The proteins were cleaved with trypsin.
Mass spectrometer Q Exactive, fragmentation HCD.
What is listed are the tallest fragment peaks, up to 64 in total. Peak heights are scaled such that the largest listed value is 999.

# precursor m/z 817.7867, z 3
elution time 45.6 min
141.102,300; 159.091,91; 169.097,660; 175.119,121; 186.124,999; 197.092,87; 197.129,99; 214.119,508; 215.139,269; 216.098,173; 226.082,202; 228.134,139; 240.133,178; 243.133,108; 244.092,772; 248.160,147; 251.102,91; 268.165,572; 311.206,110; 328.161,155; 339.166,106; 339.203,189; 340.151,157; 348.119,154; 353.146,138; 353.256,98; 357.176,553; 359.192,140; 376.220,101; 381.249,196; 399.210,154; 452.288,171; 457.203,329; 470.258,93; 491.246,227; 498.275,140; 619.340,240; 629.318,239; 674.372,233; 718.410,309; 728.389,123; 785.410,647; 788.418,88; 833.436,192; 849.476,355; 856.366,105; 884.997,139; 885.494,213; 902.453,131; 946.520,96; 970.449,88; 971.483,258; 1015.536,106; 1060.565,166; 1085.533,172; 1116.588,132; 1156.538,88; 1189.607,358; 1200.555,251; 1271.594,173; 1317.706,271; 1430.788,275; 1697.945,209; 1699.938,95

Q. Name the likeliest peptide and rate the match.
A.
- NVNEIIAPAVIKENIDVKDQTK - 0.99

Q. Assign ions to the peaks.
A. 248.160 (y2), 376.220 (y3), 491.246 (y4), 619.340 (y5), 718.410 (y6), 833.436 (y7), 946.520 (y8), 1060.565 (y9), 1189.607 (y10), 1317.706 (y11), 1430.788 (y12), 1697.945 (y15), 849.476 (y15++), 884.997 (y16++), 214.119 (b2), 328.161 (b3), 457.203 (b4), 359.192 (y3-NH3), 197.092 (b2-NH3), 186.124 (a2), 240.133 (int. APA), 268.165 (int. PAV), 339.166 (int. NEI-H2O), 339.203 (int. APAV), 357.176 (int. NEI), 381.249 (int. PAVI), 470.258 (int. NEII), 885.494 (y16++ M+1)